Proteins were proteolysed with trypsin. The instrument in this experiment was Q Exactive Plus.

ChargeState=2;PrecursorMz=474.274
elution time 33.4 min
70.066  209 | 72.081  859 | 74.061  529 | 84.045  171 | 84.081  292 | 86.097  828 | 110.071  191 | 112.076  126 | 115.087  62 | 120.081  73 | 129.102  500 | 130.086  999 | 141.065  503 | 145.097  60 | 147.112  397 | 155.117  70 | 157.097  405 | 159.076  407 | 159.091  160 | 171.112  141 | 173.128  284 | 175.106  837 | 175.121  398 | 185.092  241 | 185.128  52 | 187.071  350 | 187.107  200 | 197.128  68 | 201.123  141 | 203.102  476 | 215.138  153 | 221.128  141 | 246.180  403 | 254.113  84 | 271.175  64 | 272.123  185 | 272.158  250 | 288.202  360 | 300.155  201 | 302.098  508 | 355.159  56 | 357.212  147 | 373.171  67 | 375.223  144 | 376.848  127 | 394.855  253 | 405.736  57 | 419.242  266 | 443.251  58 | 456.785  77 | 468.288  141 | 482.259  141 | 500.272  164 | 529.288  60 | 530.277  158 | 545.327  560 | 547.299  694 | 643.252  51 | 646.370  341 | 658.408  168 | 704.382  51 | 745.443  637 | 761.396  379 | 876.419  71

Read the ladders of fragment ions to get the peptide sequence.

Precursor record: m/z 474.274 | charge 2+ | neutral mass 946.533 Da.

y ions: C-terminus first, starting mass water plus a proton (19.018):
y1 147.112: +128.094 = K
y2 246.180: +99.068 = V
y3 375.223: +129.043 = E
y5 545.327: +170.104 = perhaps A + V, or G + L/I (order unknown)
y6 658.408: +113.081 = L/I
y7 745.443: +87.035 = S
Remaining mass between the last y ion and MH+: 202.10 = maybe T + T

Combined: <gap 202.10>SL<gap 170.104>EVK. These steps give only the mass of each gap. Each L may be isoleucine.

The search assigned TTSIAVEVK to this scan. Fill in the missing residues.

- TT: calculated 202.095, observed 202.10
- AV: calculated 170.106, observed 170.104
The peptide's calculated mass is 946.534 Da.

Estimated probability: 99%
Peaks accounted for: 147.11 y1, 246.18 y2, 375.22 y3, 545.33 y5, 658.41 y6, 745.44 y7, 203.10 b2, 129.10 y1-H2O, 130.09 y1-NH3, 357.21 y3-H2O, 185.09 b2-H2O, 272.12 b3-H2O, 74.06 a1, 175.11 a2, 171.11 internal AV, 173.13 internal SI-CO, 185.13 internal IA, 201.12 internal SI, 272.16 internal SIA, 300.16 internal AVE, 72.08 immonium V, 84.05 immonium E-H2O, 84.08 immonium K-NH3, 86.10 immonium L/I
Looks chimeric with: ADDVQMIR [z=2] - 187.07 b2, 288.20 y2, 302.10 b3, 419.24 y3, 547.30 y4, 646.37 y5, 761.40 y6, 876.42 y7